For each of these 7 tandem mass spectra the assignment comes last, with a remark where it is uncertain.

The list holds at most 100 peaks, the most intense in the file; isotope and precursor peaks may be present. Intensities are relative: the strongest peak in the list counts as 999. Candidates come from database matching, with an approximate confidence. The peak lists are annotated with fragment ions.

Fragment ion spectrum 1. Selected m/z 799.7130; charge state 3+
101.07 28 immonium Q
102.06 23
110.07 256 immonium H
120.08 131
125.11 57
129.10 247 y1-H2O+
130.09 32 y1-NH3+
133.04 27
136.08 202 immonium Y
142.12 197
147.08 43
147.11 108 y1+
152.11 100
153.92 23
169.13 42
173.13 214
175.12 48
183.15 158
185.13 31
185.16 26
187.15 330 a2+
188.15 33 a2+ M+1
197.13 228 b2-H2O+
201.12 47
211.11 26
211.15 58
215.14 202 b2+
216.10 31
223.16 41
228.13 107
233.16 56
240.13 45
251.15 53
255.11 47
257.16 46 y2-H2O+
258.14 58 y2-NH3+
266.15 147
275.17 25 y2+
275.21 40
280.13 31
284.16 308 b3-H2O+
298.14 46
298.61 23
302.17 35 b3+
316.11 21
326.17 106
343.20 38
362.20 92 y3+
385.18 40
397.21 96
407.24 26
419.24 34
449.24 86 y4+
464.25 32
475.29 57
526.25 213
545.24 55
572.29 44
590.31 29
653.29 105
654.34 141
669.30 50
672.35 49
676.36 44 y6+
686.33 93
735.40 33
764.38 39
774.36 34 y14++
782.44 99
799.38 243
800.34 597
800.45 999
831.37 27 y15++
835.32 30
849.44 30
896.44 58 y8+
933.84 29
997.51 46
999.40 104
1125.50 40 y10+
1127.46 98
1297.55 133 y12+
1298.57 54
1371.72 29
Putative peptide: LTSIASYNHLGN(+0.98)NDGYNLSSQK
Confidence: 80%
Other possibilities: LTSIASYNHLGNN(+0.98)DGYNLSSQK - 15%
Same sequence; the site is what is uncertain.

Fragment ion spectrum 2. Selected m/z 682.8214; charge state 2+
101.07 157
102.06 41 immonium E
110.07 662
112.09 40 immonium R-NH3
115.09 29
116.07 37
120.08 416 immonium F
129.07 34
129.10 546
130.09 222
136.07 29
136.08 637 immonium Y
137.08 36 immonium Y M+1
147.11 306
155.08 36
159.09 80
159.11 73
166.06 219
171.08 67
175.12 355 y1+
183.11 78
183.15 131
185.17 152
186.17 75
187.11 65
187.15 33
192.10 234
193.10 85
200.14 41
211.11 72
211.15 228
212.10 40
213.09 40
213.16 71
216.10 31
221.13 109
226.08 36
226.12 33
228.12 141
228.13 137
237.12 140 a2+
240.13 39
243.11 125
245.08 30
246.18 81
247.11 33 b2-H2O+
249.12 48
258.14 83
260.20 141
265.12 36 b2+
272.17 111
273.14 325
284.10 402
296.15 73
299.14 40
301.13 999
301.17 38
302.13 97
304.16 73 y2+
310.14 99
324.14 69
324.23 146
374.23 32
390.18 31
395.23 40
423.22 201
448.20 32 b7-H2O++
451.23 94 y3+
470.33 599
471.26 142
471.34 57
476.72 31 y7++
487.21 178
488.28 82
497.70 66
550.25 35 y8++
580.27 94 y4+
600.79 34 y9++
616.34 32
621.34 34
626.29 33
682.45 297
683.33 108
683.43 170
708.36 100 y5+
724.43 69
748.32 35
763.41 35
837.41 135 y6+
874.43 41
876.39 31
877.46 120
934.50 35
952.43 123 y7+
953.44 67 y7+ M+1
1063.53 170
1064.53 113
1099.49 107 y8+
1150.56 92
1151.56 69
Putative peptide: YTFDEKEFER via the M+1 peak
Confidence: 90%
Modifications: none
Order not shown by the fragments: none

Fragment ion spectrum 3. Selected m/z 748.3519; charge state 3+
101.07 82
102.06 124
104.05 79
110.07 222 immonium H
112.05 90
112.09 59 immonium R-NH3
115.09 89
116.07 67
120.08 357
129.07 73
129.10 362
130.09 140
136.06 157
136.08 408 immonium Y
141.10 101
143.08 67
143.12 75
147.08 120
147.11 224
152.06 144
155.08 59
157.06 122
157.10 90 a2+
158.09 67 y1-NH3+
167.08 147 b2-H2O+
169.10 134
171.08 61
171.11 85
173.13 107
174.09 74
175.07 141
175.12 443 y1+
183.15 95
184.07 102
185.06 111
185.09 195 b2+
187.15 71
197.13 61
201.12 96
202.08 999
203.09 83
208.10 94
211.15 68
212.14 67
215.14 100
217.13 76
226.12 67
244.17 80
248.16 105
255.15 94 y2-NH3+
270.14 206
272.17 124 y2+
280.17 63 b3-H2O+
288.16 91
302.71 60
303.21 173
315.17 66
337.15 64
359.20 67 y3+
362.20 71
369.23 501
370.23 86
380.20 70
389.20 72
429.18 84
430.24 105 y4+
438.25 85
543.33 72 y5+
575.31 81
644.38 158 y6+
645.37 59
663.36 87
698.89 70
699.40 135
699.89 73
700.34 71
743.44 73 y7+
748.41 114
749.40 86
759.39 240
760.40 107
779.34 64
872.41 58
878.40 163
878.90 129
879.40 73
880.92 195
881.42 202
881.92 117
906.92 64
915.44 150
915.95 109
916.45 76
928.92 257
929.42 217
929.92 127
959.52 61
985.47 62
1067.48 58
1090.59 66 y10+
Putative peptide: SPLHS(+79.97)PLTAS(+79.97)PSYVTLASPR via the M+2 peak
Confidence: 40%
Other possibilities: S(+79.97)PLHSPLTAS(+79.97)PSYVTLASPR via the M+2 peak - 15%; S(+79.97)PLHS(+79.97)PLTASPSYVTLASPR via the M+2 peak - 15%; SPLHSPLT(+79.97)AS(+79.97)PSYVTLASPR via the M+2 peak - 5%; something else - 25%
Same sequence; the site is what is uncertain.

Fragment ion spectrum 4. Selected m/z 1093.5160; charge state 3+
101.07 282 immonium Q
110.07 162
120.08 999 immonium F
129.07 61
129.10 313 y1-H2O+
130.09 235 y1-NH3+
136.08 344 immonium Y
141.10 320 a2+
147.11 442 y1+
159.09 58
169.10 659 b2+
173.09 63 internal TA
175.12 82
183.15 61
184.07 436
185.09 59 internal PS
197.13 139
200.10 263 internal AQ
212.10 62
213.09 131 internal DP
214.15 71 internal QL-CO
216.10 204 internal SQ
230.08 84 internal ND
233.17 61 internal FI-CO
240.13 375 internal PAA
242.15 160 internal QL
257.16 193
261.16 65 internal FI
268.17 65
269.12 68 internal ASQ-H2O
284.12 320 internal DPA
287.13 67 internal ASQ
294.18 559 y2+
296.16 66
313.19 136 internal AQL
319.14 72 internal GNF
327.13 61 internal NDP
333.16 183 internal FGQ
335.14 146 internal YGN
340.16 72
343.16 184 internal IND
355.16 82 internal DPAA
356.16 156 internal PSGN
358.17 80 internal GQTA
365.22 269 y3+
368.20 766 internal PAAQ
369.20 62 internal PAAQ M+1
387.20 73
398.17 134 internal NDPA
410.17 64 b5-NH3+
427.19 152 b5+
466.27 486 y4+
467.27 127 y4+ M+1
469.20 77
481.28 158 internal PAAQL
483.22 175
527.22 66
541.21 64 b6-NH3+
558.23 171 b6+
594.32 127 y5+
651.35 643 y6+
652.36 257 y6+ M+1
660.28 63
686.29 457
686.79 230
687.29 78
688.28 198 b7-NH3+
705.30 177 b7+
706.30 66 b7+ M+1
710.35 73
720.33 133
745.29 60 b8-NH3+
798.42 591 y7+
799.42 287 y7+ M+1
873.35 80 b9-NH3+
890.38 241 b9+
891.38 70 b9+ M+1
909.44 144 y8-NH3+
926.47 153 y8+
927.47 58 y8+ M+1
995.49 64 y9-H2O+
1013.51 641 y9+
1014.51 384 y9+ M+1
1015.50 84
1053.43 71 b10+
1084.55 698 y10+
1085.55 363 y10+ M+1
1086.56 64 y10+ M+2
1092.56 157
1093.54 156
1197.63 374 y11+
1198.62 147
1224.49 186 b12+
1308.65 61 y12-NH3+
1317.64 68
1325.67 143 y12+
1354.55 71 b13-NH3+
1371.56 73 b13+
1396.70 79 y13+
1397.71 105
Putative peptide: APSGNMFGQYGNFINDPAAQLASQFGQTAFK via the M+1 peak
Confidence: 75%
Other possibilities: APSGNMFGQYGNFIN(+0.98)DPAAQLASQFGQTAFK - 20%
Deamidation and a 13C precursor both add about 1 Da.

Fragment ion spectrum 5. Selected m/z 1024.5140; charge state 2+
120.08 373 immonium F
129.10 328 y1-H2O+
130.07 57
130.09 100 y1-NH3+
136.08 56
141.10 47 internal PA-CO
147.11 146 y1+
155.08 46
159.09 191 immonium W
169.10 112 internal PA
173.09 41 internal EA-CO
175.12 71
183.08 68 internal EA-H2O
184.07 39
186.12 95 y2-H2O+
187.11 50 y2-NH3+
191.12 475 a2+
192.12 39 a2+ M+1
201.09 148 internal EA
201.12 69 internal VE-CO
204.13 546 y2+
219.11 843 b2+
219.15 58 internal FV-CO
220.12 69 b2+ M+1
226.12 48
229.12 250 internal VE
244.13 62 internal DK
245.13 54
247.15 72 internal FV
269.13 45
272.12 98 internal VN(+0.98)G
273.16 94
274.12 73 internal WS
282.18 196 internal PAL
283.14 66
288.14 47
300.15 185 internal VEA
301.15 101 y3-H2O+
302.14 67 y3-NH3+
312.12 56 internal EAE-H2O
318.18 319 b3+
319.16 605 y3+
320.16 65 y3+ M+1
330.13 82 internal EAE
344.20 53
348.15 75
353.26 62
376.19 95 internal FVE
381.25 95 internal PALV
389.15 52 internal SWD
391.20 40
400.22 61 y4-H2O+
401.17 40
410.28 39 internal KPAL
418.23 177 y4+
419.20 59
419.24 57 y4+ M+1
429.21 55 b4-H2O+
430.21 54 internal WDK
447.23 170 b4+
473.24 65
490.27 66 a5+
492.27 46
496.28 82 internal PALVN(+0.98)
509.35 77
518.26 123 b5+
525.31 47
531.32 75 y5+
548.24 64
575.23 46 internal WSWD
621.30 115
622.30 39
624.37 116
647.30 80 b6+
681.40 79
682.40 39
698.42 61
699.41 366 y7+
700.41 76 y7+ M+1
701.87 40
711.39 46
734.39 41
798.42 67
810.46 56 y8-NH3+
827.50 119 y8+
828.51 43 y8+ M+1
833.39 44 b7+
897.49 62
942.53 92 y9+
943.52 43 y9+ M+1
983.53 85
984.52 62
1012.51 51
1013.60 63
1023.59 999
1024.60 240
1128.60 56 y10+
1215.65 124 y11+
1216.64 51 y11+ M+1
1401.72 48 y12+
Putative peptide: AFVEAEWSWDKPALVN(+0.98)GK
Confidence: 99%
Modifications: deamidation on N16
Order not shown by the fragments: A1-F2, P12-A13

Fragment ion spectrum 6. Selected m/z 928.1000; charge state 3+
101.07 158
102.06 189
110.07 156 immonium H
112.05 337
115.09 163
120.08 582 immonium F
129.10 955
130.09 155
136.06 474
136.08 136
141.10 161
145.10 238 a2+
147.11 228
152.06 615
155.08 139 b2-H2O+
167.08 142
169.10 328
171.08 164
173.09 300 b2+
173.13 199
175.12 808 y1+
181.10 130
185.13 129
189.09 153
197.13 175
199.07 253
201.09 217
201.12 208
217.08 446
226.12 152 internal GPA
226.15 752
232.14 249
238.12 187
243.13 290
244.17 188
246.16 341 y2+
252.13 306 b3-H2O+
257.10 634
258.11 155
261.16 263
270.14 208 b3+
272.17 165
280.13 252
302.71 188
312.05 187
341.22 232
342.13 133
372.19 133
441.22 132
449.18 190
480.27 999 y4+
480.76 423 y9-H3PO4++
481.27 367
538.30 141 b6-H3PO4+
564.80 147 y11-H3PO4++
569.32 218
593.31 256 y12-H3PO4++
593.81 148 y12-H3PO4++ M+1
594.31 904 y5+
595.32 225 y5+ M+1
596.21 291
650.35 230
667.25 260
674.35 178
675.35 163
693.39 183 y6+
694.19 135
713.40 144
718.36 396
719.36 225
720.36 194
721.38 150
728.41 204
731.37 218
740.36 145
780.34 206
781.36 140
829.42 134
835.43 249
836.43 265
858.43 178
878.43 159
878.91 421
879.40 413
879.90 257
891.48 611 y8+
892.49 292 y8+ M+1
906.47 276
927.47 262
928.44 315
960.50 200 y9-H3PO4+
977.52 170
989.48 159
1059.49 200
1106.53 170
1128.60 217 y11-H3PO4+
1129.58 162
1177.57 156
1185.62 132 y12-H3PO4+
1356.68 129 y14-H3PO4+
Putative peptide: TAPKS(+79.97)ATATSFAIGNGPAS(+79.97)PTVNPHAR via the M+1 peak
Confidence: 50%
Other possibilities: TAPKSAT(+79.97)ATSFAIGNGPAS(+79.97)PTVNPHAR via the M+1 peak - 25%; TAPKSATATS(+79.97)FAIGNGPAS(+79.97)PTVNPHAR via the M+1 peak - 15%; TAPKSATAT(+79.97)SFAIGNGPAS(+79.97)PTVNPHAR via the M+1 peak - 10%
Same sequence; the site is what is uncertain.

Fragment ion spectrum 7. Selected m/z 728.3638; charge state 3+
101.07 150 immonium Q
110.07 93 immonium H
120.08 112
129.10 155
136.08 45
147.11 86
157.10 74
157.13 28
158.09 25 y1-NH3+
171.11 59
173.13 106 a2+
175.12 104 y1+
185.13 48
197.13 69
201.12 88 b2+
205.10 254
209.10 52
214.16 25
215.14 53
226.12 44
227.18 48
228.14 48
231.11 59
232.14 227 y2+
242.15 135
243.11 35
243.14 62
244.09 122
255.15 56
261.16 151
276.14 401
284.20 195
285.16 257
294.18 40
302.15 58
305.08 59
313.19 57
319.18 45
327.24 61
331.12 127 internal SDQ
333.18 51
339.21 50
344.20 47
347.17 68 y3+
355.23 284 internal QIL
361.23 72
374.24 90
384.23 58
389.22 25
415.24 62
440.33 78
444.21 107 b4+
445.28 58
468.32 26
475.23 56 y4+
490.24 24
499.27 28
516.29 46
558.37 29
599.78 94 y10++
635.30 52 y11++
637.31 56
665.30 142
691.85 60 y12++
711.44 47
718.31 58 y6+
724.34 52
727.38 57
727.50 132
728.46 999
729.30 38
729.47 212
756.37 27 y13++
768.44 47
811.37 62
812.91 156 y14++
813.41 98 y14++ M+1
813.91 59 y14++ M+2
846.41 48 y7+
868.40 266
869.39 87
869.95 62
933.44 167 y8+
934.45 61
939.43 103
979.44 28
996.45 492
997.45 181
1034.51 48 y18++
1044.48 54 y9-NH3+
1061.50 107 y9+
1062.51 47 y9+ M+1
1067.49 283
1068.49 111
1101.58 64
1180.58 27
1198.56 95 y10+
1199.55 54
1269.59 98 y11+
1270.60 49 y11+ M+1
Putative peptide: ISDQILEIAHQSKNEQDGR via the M+2 peak
Confidence: 98%
Modifications: none
Order not shown by the fragments: D3-Q4, N14-E15

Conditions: Sample origin: Neurospora crassa. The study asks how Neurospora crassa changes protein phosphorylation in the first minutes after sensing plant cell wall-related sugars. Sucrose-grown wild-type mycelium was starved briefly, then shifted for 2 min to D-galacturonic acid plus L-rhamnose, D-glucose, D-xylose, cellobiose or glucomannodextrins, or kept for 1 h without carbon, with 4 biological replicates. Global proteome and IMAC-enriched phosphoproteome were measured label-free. Protease for the digest: trypsin. The mass spectrometer used for acquisition was Q Exactive.